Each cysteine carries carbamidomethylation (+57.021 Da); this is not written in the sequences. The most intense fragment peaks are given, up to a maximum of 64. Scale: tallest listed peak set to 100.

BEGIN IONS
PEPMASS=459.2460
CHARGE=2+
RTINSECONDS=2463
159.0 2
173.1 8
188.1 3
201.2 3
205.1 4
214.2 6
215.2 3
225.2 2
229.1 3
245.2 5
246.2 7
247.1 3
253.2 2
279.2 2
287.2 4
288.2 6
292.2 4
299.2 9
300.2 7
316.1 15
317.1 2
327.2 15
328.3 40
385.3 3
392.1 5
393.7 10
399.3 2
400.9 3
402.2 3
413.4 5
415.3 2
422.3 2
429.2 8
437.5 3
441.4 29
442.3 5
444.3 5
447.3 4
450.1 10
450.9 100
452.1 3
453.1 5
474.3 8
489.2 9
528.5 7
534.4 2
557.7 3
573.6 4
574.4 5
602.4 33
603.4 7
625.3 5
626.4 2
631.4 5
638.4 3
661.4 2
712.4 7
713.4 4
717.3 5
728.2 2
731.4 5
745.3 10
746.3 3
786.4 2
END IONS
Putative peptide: WEQSVRL 0.99
Theoretical neutral mass: 916.4767 Da
Precursor error: +0.9 ppm
Intensity explained: 19%
Backbone bonds with an ion: 4 of 6
Organism: Homo sapiens
Precursor neutral mass: 916.477 Da
Assigned peaks: 316.1 -> b2, 393.7 -> b6^2, 444.3 -> b3, 450.1 -> prec-H2O^2, 474.3 -> y4, 602.4 -> y5, 603.4 -> y5 13C, 731.4 -> y6, 786.4 -> b6

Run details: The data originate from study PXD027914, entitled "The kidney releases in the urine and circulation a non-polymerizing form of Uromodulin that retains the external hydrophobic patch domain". Taxon: Homo sapiens. Experimental condition: method: Orbitrap Fusion Lumos, chymotrypsin digest, CID. Digestion protease: chymotrypsin. The method of fragmentation was CID. Fragments were measured at unit resolution, so match them within 0.5 m/z.